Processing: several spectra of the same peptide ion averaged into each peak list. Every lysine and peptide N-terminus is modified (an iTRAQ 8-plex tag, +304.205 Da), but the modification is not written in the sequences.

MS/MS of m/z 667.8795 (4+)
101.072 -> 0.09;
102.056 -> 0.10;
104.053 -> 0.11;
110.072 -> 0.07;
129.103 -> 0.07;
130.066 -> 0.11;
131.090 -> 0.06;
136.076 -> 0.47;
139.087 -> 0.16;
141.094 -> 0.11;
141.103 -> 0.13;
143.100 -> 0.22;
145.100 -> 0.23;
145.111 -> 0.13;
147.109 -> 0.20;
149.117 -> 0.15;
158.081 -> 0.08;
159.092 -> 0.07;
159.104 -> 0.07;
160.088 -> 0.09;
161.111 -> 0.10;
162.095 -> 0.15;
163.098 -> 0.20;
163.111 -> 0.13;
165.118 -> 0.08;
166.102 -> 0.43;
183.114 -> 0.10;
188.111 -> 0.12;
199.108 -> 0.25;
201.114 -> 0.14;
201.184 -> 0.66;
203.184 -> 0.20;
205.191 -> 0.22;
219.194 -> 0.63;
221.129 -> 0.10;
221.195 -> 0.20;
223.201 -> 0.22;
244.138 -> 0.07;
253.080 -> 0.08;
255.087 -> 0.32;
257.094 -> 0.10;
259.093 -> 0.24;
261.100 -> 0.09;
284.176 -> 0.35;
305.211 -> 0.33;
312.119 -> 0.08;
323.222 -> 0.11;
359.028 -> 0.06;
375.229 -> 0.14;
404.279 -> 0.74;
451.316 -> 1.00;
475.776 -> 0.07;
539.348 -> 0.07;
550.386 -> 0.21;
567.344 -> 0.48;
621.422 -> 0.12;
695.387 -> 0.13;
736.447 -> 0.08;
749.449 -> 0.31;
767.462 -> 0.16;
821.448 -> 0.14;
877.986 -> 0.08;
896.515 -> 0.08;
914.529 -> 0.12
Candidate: VYVTFLNDKDEDAVK 0.99
Chemical formula: C100[13C]21H194N27[15N]3O36; Monoisotopic mass: 2667.4888 Da; Share of listed intensity explained: 36%; From protein: 30S ribosome-binding factor (rbfA, P0A7G2); Order not fixed by the main ion series: V3-T4, N7-E11
Labelled peaks: 451.316 y(1); 550.386 y(2); 621.422 y(3); 736.447 y(4); 821.448 y(9)(2+); 877.986 y(10)(2+); 404.279 b(1); 567.344 b(2); 767.462 b(4); 914.529 b(5); 749.449 b(4)-H2O; 896.515 b(5)-H2O; 539.348 a(2); 102.056 Imm-E; 136.076 Imm-Y; 305.211 whole tag

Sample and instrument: Sample: Escherichia coli. MS/MS fragmentation: HCD.